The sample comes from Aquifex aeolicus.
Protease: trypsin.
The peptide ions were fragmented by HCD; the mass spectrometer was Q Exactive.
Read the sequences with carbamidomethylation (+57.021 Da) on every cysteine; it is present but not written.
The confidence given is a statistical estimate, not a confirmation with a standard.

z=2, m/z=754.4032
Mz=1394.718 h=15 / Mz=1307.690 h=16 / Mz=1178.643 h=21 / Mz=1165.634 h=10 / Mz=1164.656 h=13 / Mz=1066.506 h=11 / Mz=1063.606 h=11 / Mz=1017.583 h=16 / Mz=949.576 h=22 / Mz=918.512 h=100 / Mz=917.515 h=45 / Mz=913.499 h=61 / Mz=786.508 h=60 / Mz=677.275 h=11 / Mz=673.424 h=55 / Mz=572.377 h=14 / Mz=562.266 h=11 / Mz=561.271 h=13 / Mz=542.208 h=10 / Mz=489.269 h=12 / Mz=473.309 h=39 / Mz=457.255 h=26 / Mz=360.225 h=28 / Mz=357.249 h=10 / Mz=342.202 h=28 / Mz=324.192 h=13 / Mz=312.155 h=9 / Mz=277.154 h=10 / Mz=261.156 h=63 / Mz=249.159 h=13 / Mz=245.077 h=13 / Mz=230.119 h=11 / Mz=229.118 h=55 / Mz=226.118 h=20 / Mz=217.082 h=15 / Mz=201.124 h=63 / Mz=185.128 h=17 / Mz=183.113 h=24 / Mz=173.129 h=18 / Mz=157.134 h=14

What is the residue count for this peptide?
Its length is 13 residues.

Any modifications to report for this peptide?
None.

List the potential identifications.
LSEDNYLTVLVNK
Match confidence: 0.99
Could also be: none

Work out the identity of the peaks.
ion	m/z
y2	261.16
b2	201.12
y7	786.51
y6	673.42
y4	473.31
y3	360.23
b2-H2O	183.11
y8	949.58
y10	1178.64
a2	173.13
y11	1307.69
y12	1394.72
internal-SE	217.08
y5	572.38
internal-ED	245.08
internal-YL-CO	249.16
y9	1063.61
b5-NH3	542.21
internal-YL	277.15
b3-H2O	312.16
Probable co-eluting peptide: EVIFVPTYQAPLK [z=2] - b2 229.12, b3 342.20, y3 357.25, b4 489.27, y8 917.52